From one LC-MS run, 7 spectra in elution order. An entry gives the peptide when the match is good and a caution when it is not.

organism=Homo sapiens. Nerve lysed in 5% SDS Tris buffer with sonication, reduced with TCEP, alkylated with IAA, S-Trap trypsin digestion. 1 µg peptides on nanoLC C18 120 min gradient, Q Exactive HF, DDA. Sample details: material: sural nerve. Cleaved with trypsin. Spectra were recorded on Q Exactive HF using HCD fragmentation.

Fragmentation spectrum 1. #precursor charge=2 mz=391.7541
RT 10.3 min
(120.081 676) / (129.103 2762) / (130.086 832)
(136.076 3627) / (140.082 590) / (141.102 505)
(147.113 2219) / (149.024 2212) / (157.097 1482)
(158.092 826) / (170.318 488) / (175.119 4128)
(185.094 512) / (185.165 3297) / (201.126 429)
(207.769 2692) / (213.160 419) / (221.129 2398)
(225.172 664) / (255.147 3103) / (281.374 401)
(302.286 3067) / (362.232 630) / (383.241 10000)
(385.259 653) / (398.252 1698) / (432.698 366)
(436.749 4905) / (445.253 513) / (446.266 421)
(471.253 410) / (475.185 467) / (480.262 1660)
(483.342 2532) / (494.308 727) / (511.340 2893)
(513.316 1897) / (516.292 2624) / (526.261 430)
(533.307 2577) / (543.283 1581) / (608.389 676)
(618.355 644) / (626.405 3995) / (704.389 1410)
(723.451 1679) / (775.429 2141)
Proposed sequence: RLAGPLR
Certainty: 0.55
Precursor neutral mass: 781.494 Da
Fragment ions:
mz,ion
158.09,y1-NH3
175.12,y1
383.24,prec-NH3++
385.26,y3
398.25,b4
513.32,y5
608.39,b6
626.41,y6

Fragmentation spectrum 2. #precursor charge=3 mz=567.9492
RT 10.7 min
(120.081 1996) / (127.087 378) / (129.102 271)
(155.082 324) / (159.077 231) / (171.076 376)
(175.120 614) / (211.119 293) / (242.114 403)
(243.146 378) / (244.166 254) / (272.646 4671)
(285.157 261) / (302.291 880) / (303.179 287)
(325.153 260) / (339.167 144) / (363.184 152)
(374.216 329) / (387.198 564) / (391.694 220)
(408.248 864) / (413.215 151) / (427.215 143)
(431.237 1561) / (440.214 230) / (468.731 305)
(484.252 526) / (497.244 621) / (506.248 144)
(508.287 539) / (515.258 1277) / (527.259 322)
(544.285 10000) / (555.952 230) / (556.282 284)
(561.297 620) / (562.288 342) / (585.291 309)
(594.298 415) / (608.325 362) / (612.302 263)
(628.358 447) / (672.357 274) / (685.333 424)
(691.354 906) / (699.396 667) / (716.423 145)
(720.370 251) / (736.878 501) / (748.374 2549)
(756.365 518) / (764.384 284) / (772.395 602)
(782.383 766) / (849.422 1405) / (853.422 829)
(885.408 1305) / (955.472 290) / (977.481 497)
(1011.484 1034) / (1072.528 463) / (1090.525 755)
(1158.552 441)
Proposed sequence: unidentified
Precursor neutral mass: 1700.826 Da

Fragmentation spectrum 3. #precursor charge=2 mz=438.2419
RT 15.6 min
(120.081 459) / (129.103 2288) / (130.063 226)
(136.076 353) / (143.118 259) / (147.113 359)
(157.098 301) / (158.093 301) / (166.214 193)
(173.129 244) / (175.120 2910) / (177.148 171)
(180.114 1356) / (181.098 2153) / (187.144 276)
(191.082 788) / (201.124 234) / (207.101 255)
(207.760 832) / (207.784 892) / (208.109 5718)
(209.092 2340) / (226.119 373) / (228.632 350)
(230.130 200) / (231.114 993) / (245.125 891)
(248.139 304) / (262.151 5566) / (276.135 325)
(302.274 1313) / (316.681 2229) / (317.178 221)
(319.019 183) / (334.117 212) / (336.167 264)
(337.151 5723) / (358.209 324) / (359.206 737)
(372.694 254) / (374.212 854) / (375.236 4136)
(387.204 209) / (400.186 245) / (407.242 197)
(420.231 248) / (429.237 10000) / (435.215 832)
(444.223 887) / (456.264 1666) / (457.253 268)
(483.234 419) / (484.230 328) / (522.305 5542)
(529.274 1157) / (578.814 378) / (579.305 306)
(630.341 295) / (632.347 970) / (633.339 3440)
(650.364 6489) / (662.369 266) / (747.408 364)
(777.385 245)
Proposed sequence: QPQFISR
Certainty: 0.90
Bond coverage: 6 of 6 | Precursor neutral mass: 874.469 Da
Fragment ions:
mz,ion
120.08,imm(F)
158.09,y1-NH3
173.13,internal IS-CO
175.12,y1
201.12,internal IS
208.11,b2-H2O
209.09,b2-NH3
226.12,b2
245.13,y2-NH3
248.14,internal QF-CO
262.15,y2
276.14,internal QF
316.68,y5-H2O++
336.17,b3-H2O
337.15,b3-NH3
358.21,y3-NH3
374.21,y6++
375.24,y3
429.24,prec-H2O++
483.23,b4-H2O
522.31,y4
632.35,y5-H2O
633.34,y5-NH3
650.36,y5

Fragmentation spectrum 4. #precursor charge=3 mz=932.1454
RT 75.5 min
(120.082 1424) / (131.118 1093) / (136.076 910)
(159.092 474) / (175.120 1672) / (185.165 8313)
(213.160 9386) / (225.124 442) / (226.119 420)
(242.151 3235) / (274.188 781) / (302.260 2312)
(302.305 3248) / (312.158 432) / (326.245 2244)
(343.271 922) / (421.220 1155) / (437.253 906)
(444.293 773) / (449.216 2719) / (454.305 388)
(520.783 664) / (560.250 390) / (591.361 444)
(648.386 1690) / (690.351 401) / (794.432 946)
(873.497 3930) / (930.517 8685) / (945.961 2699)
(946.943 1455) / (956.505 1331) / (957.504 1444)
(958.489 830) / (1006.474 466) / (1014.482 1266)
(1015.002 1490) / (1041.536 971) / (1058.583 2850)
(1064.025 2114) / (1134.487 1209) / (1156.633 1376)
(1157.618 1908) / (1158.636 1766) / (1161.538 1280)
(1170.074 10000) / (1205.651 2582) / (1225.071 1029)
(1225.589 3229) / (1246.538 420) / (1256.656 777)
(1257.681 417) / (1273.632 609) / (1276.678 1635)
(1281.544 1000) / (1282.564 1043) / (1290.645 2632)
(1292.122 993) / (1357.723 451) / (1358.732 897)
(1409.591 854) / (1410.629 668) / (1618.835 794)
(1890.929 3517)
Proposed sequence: unknown
Precursor neutral mass: 2793.414 Da

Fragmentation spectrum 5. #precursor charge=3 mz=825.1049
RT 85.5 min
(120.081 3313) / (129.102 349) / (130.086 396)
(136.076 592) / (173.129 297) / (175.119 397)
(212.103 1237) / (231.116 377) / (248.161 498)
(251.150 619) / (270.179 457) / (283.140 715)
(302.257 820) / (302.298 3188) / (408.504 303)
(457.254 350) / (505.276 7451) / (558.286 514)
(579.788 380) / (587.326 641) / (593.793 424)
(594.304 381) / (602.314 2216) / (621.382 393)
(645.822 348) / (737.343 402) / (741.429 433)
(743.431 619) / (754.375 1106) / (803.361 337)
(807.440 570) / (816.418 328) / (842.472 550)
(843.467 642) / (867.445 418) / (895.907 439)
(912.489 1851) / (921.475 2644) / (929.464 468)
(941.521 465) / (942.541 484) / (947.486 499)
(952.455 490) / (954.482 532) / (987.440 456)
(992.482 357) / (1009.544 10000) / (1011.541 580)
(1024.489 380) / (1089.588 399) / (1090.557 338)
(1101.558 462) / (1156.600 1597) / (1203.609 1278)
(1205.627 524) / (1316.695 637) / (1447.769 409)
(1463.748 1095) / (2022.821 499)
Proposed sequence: no reliable match
Precursor neutral mass: 2472.293 Da

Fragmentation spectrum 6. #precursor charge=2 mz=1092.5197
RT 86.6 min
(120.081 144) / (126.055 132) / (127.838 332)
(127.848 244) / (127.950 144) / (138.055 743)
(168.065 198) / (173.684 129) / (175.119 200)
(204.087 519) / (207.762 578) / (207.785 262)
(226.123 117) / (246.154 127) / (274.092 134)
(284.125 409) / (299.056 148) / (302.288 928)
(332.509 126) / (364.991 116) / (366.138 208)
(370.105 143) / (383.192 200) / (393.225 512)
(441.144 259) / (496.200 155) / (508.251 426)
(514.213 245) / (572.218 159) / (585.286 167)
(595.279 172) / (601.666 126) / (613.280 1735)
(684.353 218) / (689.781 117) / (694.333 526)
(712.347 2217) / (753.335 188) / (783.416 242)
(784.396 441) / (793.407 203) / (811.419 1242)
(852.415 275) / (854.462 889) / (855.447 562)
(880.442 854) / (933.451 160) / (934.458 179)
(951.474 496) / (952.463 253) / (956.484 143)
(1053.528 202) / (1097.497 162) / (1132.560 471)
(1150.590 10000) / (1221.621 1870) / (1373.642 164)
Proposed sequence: no confident match
Precursor neutral mass: 2183.025 Da

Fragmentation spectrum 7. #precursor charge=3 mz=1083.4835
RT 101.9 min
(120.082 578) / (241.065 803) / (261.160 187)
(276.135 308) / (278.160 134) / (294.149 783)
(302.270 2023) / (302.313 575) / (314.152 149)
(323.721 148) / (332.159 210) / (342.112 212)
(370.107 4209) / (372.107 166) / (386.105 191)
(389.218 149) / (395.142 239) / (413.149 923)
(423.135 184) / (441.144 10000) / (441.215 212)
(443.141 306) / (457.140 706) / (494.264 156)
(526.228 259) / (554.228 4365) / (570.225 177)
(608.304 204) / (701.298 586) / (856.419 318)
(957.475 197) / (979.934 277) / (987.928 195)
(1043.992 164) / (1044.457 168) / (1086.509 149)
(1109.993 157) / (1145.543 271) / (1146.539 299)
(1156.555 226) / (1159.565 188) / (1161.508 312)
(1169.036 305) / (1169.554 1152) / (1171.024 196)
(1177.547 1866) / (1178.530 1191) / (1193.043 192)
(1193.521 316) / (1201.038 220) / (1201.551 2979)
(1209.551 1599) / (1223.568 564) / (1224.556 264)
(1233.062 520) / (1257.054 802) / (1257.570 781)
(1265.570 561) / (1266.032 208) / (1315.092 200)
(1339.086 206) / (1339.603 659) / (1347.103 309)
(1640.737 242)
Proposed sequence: unknown
Precursor neutral mass: 3247.429 Da